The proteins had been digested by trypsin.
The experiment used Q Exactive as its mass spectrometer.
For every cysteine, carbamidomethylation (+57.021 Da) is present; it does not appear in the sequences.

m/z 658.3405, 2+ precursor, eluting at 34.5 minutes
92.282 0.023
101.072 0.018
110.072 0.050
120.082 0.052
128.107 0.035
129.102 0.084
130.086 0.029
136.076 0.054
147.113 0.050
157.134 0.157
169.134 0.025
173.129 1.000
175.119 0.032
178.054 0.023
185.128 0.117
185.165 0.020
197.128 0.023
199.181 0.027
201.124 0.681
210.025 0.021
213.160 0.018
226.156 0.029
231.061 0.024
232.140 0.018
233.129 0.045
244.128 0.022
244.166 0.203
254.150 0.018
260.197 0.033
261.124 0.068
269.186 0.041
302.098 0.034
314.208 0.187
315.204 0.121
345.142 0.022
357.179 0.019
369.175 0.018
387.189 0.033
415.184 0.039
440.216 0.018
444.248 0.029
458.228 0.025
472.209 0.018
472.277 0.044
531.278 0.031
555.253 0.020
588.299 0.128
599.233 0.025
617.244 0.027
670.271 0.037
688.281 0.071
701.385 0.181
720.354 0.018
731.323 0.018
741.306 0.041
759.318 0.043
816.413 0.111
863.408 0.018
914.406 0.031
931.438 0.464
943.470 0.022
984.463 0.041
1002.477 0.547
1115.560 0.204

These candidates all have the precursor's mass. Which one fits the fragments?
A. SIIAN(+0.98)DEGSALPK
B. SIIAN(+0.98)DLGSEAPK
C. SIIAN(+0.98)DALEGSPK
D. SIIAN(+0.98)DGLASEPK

SIIAN(+0.98)DLGSEAPK, listed as B. Compare the matched b and y ions: 9 for A, 13 for B, 9 for C and 11 for D.

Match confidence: 99%
Ions assigned:
y1-H2O	129.102
y1-NH3	130.086
y1	147.113
int(IA-CO)	157.134
a2	173.129
int(IA)	185.128
b2	201.124
y2-H2O	226.156
int(N(+0.98)D)	231.061
y2	244.166
int(AN(+0.98)D)	302.098
b3	314.208
y3	315.204
int(GSEA)	345.142
int(LGSE)	387.189
int(IAN(+0.98)D)	415.184
y4	444.248
y5	531.278
y6	588.299
y7	701.385
y8	816.413
y9-NH3	914.406
y9	931.438
b10-NH3	984.463
y10	1002.477
y11	1115.560